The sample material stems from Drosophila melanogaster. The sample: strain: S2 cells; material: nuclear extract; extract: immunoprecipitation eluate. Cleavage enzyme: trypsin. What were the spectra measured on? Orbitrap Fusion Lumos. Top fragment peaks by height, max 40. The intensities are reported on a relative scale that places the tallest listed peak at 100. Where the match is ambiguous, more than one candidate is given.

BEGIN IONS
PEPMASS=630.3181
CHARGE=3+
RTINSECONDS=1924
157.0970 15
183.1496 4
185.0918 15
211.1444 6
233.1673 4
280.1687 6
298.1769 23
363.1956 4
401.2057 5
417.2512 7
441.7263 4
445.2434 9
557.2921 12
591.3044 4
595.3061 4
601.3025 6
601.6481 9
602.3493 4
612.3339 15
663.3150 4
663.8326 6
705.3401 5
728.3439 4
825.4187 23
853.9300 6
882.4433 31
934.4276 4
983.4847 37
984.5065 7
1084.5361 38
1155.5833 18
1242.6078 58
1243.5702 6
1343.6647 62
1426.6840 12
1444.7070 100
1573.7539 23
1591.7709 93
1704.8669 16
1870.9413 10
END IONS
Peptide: SPLFTTSATTGPHVESTR, probability 99%
Modifications: none
Elemental formula: C81H129N23O29
Theoretical neutral mass: 1887.9327 Da
Precursor error: -0.1 ppm
Explained intensity: 85%
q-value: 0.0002
Neutral mass: 1887.932 Da
Order taken from the database: S1-P2, P12-H13, V14-E15, S16-R18
Peak assignments:
* 157.0970 = a2
* 183.1496 = PL-CO internal
* 185.0918 = b2
* 211.1444 = PL internal
* 280.1687 = b3-H2O
* 298.1769 = b3
* 363.1956 = y3
* 417.2512 = a4
* 441.7263 = y8^2
* 445.2434 = b4
* 591.3044 = y5
* 663.3150 = y13-H2O^2
* 825.4187 = y7
* 882.4433 = y8
* 983.4847 = y9
* 1084.5361 = y10
* 1155.5833 = y11
* 1242.6078 = y12
* 1343.6647 = y13
* 1426.6840 = y14-H2O
* 1444.7070 = y14
* 1573.7539 = y15-H2O
* 1591.7709 = y15
* 1704.8669 = y16